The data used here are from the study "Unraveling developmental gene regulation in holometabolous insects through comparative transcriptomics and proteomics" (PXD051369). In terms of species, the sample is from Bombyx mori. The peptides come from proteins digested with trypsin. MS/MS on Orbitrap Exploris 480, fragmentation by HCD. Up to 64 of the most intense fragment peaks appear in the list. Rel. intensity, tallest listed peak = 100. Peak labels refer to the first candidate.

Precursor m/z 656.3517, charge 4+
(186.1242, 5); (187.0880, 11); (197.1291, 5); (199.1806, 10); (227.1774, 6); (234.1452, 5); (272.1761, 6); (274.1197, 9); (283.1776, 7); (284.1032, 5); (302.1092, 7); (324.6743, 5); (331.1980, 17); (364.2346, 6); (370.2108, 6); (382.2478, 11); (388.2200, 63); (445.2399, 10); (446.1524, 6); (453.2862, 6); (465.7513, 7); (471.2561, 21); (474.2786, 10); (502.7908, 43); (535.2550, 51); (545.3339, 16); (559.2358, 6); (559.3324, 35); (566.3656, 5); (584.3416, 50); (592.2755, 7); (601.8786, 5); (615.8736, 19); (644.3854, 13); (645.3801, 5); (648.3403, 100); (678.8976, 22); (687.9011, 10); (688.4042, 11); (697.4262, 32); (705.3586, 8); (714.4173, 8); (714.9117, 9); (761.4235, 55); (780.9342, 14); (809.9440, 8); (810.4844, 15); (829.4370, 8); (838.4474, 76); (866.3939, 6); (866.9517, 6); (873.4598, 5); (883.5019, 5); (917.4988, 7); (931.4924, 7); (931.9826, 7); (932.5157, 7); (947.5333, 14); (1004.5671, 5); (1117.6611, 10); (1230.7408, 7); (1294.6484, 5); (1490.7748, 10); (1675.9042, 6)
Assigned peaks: 197.1291 (internal PV) | 199.1806 (internal LL-CO) | 227.1774 (internal LL) | 234.1452 (y2) | 283.1776 (b2) | 324.6743 (y6²⁺) | 331.1980 (y3) | 364.2346 (b3-H2O) | 370.2108 (y4-H2O) | 382.2478 (b3) | 388.2200 (y4) | 453.2862 (b4) | 471.2561 (y5-CH4SO) | 474.2786 (b8²⁺) | 502.7908 (b9²⁺) | 535.2550 (y5) | 559.3324 (b10²⁺) | 566.3656 (b5) | 584.3416 (y6-CH4SO) | 615.8736 (b11²⁺) | 644.3854 (b12²⁺) | 648.3403 (y6) | 678.8976 (b13-H2O²⁺) | 687.9011 (b13²⁺) | 688.4042 (b13²⁺ iso1) | 697.4262 (y7-CH4SO) | 714.4173 (b14-H2O²⁺) | 714.9117 (b14-NH3²⁺) | 761.4235 (y7) | 780.9342 (b15²⁺) | 810.4844 (b7) | 829.4370 (b16-H2O²⁺) | 838.4474 (b16²⁺) | 883.5019 (y8-CH4SO) | 931.4924 (b17²⁺) | 1004.5671 (b9) | 1117.6611 (b10) | 1230.7408 (b11)
Candidate: K[+57.0215]PVALLMHGLLGSADDWLLM[+15.9949]GPSK
Assignment confidence: 0.85
Mods: carbamidomethylation on K1 and oxidation on M20
Chemical formula: C118H192N30O33S2
Monoisotopic mass: 2621.3710 Da
Precursor error: +2.6 ppm
Intensity explained: 80%
Cleavages seen: 19 of 23
Source protein: Egg-specific protein (693022, Q17219)
Protein's organism: Bombyx mori
Neutral mass: 2621.378 Da
Stretches of unproven order: K1-P2, L6-M7, A14-D15, S23-K24